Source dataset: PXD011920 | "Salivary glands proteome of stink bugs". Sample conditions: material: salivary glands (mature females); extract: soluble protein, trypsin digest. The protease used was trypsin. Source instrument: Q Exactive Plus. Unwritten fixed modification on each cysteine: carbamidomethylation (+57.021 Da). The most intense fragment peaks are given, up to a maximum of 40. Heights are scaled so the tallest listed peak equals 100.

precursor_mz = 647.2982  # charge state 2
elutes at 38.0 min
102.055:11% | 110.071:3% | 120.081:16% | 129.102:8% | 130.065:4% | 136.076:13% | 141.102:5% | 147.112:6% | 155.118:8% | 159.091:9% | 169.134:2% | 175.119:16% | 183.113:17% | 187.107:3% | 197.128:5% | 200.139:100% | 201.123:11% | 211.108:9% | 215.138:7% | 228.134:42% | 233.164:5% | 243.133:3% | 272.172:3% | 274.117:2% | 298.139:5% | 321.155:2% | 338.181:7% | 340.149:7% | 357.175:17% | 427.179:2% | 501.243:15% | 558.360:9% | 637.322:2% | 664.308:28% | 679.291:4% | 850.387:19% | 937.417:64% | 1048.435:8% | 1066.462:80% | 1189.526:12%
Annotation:
175.12	y1 +R
338.18	y2 +Y
501.24	y3 +Y
664.31	y4 +Y
850.39	y5 +W
937.42	y6 +S
1066.46	y7 +E
228.13	b2 +NL
357.18	b3 +E
321.16	y2-NH3
211.11	b2-NH3
340.15	b3-NH3
427.18	b4-NH3
200.14	a2
215.14	int LE-CO
243.13	int LE
274.12	int SW
102.06	imm(E)
136.08	imm(Y)
159.09	imm(W)
Interpretation: NLESWYYYR
Chance of being right: 0.99
Elemental formula: C62H80N14O17
Theoretical neutral mass: 1292.5826 Da
Share of listed intensity explained: 77%
Bonds covered: 7 of 8